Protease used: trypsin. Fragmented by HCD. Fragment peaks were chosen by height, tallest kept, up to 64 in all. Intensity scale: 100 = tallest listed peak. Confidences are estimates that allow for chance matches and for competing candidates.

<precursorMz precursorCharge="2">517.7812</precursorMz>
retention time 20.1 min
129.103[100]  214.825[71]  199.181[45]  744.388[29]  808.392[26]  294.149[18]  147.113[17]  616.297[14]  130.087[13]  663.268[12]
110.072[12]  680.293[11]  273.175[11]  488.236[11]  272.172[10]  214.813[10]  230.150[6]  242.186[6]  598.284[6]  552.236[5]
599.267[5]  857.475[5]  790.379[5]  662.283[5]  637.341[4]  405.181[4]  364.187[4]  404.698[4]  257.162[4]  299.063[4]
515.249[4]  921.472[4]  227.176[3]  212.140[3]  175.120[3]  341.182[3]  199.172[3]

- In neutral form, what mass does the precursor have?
  Evaluating 2 × (m/z − 1.00728) gives 1033.548 Da.

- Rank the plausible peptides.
  - LLKQEEM[Oxidation]K | 99%

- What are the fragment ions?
  y1: 147.113
y2: 294.149
y4: 552.236
y5: 680.293
y6: 808.392
y6 2+: 404.698
y7: 921.472
b2: 227.176
y1-H2O: 129.103
y1-NH3: 130.087
y2-CH4SO: 230.150
y3-H2O: 405.181
y4-CH4SO: 488.236
y5-CH4SO: 616.297
y5-H2O: 662.283
y5-NH3: 663.268
y6-CH4SO: 744.388
y6-H2O: 790.379
y7-CH4SO: 857.475
a2: 199.181
KQEE internal: 515.249

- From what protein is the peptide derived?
  Bromodomain adjacent to zinc finger domain protein 1A (BAZ1A, Q9NRL2, Homo sapiens), residues 311 to 318.